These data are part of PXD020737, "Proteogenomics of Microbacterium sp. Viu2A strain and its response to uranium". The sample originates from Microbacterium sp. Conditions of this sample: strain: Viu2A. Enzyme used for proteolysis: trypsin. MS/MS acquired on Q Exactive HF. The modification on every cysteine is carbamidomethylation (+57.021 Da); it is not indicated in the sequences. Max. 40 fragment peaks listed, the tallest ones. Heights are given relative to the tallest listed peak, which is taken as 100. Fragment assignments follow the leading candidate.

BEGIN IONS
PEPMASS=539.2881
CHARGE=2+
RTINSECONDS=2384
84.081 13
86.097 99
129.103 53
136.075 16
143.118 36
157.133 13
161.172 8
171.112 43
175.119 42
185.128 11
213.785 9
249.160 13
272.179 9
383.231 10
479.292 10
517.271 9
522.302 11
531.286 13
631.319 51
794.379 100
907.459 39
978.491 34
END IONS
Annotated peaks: 86.10 -> immonium L/I; 136.08 -> immonium Y; 143.12 -> a_2; 157.13 -> int. AI-CO; 171.11 -> b_2; 175.12 -> y_1; 185.13 -> int. AI; 517.27 -> y_4; 631.32 -> y_5; 794.38 -> y_6; 907.46 -> y_7; 978.49 -> y_8
Rank 1: VAIYNENVR
Est. probability: 99%
Elemental formula: C47H76N14O15 | Matched intensity: 77% | Bonds covered: 6 of 8 | Neutral mass: 1076.562 Da